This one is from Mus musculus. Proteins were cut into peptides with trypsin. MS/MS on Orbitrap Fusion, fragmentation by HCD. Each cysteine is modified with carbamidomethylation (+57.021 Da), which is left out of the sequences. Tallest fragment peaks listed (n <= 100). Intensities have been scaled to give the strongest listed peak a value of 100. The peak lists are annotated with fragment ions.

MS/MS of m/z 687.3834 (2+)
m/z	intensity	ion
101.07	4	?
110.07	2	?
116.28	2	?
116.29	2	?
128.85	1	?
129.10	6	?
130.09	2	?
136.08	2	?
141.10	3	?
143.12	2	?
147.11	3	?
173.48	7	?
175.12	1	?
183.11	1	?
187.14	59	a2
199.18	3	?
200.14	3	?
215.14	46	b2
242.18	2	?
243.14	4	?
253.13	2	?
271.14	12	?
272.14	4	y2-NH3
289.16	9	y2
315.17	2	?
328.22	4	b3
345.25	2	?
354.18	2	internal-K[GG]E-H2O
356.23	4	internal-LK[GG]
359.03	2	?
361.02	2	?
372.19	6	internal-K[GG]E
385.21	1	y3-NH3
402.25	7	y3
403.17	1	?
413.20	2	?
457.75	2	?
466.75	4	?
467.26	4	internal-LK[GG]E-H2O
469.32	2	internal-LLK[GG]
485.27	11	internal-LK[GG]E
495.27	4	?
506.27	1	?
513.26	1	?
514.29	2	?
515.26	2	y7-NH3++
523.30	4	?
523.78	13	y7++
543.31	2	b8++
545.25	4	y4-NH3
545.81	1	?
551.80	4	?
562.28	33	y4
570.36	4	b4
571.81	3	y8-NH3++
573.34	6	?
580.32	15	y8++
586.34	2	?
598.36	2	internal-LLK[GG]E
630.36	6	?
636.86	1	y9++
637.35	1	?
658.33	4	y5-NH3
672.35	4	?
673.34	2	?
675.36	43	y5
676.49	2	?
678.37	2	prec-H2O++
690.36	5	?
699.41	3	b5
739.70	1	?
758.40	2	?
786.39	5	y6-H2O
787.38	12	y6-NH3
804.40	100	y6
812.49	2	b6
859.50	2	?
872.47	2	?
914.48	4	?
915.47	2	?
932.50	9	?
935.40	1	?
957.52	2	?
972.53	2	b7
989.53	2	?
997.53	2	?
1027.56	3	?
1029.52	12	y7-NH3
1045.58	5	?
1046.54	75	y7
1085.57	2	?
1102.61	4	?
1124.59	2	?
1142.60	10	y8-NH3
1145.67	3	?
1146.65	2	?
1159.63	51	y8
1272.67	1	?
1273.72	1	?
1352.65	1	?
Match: TLLK[GG]EICLRN (secure)
Mods: a diglycine remnant of ubiquitin on K4; Molecular formula: C58H104N18O18S; Monoisotopic mass: 1372.7497 Da; Explained intensity: 76%; Cleavages seen: 8 of 9; Observed mass: 1372.752 Da